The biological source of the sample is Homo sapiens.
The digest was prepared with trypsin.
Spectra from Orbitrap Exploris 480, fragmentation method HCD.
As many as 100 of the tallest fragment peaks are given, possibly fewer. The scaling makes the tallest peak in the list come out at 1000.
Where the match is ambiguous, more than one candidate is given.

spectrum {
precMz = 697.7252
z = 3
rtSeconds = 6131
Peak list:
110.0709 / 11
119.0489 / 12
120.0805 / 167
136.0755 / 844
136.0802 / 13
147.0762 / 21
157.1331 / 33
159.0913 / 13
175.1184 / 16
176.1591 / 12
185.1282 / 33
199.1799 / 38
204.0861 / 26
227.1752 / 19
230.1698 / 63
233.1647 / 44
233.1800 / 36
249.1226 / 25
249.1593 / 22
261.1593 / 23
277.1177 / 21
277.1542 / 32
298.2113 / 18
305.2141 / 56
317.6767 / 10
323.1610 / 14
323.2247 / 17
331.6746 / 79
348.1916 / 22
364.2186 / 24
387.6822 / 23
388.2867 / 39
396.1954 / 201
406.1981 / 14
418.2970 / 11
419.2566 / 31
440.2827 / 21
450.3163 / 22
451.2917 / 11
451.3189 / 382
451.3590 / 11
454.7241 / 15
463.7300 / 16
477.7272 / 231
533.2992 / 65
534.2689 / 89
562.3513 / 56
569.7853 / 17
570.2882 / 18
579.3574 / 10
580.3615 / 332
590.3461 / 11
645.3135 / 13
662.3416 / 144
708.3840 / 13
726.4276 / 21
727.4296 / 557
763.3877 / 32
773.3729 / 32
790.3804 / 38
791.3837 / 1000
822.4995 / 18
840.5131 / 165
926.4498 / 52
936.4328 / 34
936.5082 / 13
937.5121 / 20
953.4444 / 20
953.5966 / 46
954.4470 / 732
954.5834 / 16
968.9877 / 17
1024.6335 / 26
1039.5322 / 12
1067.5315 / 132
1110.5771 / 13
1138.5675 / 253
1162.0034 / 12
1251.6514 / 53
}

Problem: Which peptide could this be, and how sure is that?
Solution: [TMTpro]-NNEEYLALIFEK[TMTpro]
Confidence: 99%

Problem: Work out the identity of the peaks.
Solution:
y1 +K[TMTpro]	451.3189
y2 +E	580.3615
y3 +F	727.4296
y3^2	364.2186
y4 +I	840.5131
y5 +L	953.5966
y6 +A	1024.6335
b1 +[TMTpro]-N	419.2566
b2 +N	533.2992
b3 +E	662.3416
b4 +E	791.3837
b5 +Y	954.4470
b6 +L	1067.5315
b7 +A	1138.5675
b8 +L	1251.6514
y2-H2O	562.3513
y4-H2O	822.4995
b3-NH3	645.3135
b4-H2O	773.3729
b5-H2O	936.4328
a4	763.3877
a5	926.4498
a6	1039.5322
a7	1110.5771
internal-LA-CO	157.1331
internal-LA	185.1282
internal-LI-CO	199.1799
internal-LI	227.1752
internal-IF-CO	233.1647
internal-FE-CO	249.1226
internal-YL-CO	249.1593
internal-IF	261.1593
internal-FE	277.1177
internal-YL	277.1542
internal-LAL	298.2113
internal-YLA	348.1916
internal-EYL	406.1981
immonium F	120.0805
immonium Y	136.0755
cleaved tag	305.2141

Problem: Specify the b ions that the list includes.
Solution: b1, b2, b3, b4, b5, b6, b7 and b8.

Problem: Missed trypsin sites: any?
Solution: Missed sites: 0.

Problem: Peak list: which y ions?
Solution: y1, y2, y3, y4, y5 and y6.